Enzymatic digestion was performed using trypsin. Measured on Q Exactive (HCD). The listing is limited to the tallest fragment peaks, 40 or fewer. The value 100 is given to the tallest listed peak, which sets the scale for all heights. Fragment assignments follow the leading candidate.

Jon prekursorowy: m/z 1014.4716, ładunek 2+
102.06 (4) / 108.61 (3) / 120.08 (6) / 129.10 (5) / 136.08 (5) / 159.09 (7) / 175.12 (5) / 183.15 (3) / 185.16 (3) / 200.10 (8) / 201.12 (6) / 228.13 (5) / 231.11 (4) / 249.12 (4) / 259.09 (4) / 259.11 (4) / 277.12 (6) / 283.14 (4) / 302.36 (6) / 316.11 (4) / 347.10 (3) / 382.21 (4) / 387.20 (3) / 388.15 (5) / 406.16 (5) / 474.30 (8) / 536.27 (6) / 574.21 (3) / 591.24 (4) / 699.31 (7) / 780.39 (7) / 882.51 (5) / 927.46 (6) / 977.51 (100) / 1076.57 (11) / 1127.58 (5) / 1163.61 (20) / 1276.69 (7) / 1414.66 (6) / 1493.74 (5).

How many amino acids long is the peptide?
The peptide is 18 residues long.

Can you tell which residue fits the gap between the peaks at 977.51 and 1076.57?
The residue matching the gap of 99.06 is valine (V), residue mass 99.07.

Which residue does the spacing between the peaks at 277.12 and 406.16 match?
The gap equals 129.04 and corresponds to glutamate (E), which has a residue mass of 129.04.

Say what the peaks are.
a1 = 102.06, imm. F = 120.08, imm. Y = 136.08, y1 = 175.12, LS internal = 201.12, a2 = 249.12, EE internal = 259.09, b2-H2O = 259.11, b2 = 277.12, EEG internal = 316.11, EGC[Carbamidomethyl] internal = 347.10, b3-H2O = 388.15, b3 = 406.16, y4 = 474.30, b5-H2O = 574.21, y9 = 977.51, y10 = 1076.57, y11 = 1163.61, y12 = 1276.69, y14 = 1493.74

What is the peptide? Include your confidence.
EFEEGC[Carbamidomethyl]LSVPGAYDTVVR
ID confidence: 0.99

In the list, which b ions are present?
b2 and b3.